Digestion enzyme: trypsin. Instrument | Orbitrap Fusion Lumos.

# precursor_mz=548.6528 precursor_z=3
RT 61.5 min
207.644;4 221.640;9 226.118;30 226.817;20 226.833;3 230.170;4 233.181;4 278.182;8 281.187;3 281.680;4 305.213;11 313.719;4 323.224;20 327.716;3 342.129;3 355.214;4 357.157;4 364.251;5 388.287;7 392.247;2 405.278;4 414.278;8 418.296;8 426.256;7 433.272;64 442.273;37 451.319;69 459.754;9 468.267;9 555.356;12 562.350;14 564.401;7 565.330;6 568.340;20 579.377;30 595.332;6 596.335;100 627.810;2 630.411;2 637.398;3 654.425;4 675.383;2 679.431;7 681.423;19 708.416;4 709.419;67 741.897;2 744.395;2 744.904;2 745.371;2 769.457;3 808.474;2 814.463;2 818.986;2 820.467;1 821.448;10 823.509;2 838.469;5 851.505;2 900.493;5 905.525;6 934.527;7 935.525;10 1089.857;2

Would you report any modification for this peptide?
Yes, namely a TMTpro tag on the N-terminus and a TMTpro tag on K8.

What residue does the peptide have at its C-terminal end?
Lysine, symbol K.

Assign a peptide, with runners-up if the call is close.
[TMTpro]-QYLPQMQK[TMTpro]
Chance of being right: 99%
Other candidates: none in contention

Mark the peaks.
  451.32 y1
  579.38 y2
  838.47 y4
  935.53 y5
  468.27 y5^2
  433.27 b1
  596.34 b2
  709.42 b3
  934.53 b5
  562.35 y2-NH3
  281.68 y2-NH3^2
  820.47 y4-H2O
  821.45 y4-NH3
  459.75 y5-NH3^2
  405.28 a1
  568.34 a2
  681.42 a3
  226.12 int(PQ)
  357.16 int(PQM)
  305.21 whole tag

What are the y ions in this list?
y1, y2, y4 and y5.

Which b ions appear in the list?
b1, b2, b3 and b5.

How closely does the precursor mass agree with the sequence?
Using the theoretical m/z of 548.6527, one obtains an error of +0.2 ppm.